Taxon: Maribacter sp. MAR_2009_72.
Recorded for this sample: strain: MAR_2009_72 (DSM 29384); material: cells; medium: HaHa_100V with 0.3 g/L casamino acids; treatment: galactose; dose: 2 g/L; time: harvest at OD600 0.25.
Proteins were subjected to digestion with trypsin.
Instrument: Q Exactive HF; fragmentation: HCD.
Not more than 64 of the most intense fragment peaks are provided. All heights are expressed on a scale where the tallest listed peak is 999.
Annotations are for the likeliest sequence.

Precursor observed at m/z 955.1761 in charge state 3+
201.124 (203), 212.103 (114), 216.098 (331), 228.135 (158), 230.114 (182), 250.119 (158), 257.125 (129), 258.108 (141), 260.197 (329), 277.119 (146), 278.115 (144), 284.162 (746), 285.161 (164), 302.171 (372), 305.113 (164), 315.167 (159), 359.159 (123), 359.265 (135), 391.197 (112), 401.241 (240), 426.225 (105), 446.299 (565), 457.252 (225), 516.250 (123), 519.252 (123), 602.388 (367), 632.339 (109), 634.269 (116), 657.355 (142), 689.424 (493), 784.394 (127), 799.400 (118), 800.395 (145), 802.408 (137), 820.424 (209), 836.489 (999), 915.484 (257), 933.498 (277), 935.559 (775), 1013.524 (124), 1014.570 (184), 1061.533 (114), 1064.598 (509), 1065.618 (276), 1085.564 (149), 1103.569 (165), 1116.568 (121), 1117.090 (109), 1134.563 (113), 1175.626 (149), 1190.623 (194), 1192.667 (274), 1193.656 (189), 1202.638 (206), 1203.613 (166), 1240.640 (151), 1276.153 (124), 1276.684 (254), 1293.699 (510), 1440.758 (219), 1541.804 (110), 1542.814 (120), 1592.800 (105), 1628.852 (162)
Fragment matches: 201.12 -> int(LS); 212.10 -> int(TQ-H2O); 228.14 -> int(VQ); 230.11 -> int(TQ); 257.13 -> int(QQ); 258.11 -> int(QE); 260.20 -> y2; 284.16 -> b3-H2O; 302.17 -> b3; 359.16 -> int(TQE); 359.27 -> y3; 391.20 -> int(VFSG); 401.24 -> b4; 446.30 -> y4; 602.39 -> y6; 657.36 -> b6; 689.42 -> y7; 802.41 -> b7-H2O; 820.42 -> b7; 836.49 -> y8; 915.48 -> b8-H2O; 933.50 -> b8; 935.56 -> y9; 1013.52 -> y19-NH3(2+); 1064.60 -> y10; 1103.57 -> y20(2+); 1175.63 -> y11-NH3; 1192.67 -> y11; 1276.68 -> y12-NH3; 1293.70 -> y12; 1440.76 -> y13; 1541.80 -> y14; 1542.81 -> y14 13C; 1628.85 -> y15
Top hit: STIVQQYLSTLSTFTQEVFSGVSVIK as its M+1 isotope, 0.90
PTMs: none; Formula: C130H208N30O42; Calculated mass: 2861.5062 Da; Explained intensity: 68%; Order not shown by the fragments: S1-I3, S9-L11, G21-V22, I25-K26